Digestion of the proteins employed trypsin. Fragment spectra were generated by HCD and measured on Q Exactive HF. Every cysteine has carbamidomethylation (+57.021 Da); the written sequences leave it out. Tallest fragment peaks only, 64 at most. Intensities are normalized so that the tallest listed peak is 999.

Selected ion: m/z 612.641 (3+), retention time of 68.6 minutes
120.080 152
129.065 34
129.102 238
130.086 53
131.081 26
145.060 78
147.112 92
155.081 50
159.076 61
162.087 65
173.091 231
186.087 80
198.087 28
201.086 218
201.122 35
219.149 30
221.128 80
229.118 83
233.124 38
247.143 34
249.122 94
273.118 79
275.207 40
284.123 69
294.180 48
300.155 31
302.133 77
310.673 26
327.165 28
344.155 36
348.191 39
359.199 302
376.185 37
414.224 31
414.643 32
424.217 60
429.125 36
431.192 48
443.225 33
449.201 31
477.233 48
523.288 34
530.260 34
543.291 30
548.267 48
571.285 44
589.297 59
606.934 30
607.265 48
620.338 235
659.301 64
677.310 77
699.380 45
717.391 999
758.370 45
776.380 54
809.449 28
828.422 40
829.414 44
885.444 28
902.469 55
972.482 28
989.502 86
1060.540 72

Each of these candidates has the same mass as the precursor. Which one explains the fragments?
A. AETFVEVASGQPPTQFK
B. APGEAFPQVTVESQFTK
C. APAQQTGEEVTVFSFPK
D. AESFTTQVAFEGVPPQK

A, i.e. AETFVEVASGQPPTQFK. Matched fragment ions of the b and y series: 16 for A, 2 for B, 1 for C and 2 for D.

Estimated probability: 0.99
Assigned peaks: {"120.080": "immonium F", "129.102": "y1-H2O", "130.086": "y1-NH3", "131.081": "internal AS-CO", "145.060": "internal SG", "147.112": "y1", "159.076": "internal AS", "173.091": "a2", "186.087": "internal GQ", "201.086": "b2", "201.122": "internal VE-CO", "219.149": "internal FV-CO", "221.128": "internal TF-CO", "229.118": "internal VE", "247.143": "internal FV", "249.122": "internal TF", "273.118": "internal SGQ", "284.123": "b3-H2O", "294.180": "y2", "300.155": "internal EVA", "302.133": "b3", "310.673": "y5++", "327.165": "internal PTQ", "344.155": "internal ASGQ", "348.191": "internal TFV", "359.199": "y6++", "376.185": "internal FVE", "414.224": "y7-H2O++", "424.217": "internal QPPT", "431.192": "b4-H2O", "443.225": "y8-NH3++", "449.201": "b4", "477.233": "internal ETFV", "523.288": "y4", "530.260": "b5-H2O", "548.267": "b5", "571.285": "internal PPTQF", "620.338": "y5", "659.301": "b6-H2O", "677.310": "b6", "699.380": "y6-H2O", "717.391": "y6", "758.370": "b7-H2O", "776.380": "b7", "828.422": "y7-NH3", "829.414": "b8-H2O", "885.444": "y8-NH3", "902.469": "y8", "972.482": "y9-NH3", "989.502": "y9", "1060.540": "y10"}